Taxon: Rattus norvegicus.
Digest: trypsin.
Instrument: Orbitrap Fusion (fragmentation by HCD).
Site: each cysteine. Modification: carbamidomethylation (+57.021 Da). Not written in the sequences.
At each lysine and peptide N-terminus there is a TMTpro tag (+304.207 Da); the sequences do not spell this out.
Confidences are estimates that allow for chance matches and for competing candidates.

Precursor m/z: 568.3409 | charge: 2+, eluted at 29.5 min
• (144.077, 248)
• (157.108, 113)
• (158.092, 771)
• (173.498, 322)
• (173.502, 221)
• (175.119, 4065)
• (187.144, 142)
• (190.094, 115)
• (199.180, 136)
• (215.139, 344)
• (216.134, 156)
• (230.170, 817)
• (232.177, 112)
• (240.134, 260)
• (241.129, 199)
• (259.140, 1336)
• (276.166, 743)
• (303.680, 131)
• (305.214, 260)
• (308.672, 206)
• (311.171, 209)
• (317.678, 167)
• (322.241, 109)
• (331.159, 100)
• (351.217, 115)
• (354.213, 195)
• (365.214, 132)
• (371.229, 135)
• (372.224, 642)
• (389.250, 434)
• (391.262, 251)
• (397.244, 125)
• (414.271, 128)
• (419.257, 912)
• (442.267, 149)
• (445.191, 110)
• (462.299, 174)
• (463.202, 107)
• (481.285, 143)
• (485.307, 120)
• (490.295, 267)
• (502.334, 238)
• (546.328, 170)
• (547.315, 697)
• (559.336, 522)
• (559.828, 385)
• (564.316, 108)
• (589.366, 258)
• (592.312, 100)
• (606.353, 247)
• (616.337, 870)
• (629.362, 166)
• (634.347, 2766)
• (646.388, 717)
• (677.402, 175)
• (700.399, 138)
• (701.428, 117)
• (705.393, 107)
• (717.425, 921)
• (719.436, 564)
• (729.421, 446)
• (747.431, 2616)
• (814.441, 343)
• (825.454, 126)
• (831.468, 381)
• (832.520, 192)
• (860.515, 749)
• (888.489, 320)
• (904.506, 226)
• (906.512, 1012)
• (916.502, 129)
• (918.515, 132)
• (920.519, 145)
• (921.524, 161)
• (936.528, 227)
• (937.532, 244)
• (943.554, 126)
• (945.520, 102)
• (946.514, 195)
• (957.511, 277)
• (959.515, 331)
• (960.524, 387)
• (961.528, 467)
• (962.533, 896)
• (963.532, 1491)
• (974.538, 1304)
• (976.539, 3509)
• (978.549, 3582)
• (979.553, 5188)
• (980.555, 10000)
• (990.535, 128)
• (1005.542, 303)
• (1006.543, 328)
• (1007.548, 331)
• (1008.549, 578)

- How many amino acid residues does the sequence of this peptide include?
  Number of residues: 8.

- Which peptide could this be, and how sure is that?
  NAGSLLTR, probability 99%

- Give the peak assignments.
  - y(1)-H2O, 157.108
- y(1)-NH3, 158.092
- y(1), 175.119
- y(2)-NH3, 259.140
- y(2), 276.166
- intact tag, 305.214
- internal GSLL, 371.229
- y(3)-NH3, 372.224
- y(3), 389.250
- a(1), 391.262
- b(1), 419.257
- a(2), 462.299
- y(4)-NH3, 485.307
- b(2), 490.295
- y(4), 502.334
- b(3), 547.315
- prec-H2O++, 559.336
- prec-NH3++, 559.828
- y(5), 589.366
- a(4), 606.353
- b(4)-H2O, 616.337
- y(6)-NH3, 629.362
- b(4), 634.347
- y(6), 646.388
- y(7)-NH3, 700.399
- y(7), 717.425
- a(5), 719.436
- b(5)-H2O, 729.421
- b(5), 747.431
- a(6), 832.520
- b(6), 860.515
- b(7)-H2O, 943.554

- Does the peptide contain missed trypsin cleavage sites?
  No.

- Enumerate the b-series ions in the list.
  b1, b2, b3, b4, b5 and b6.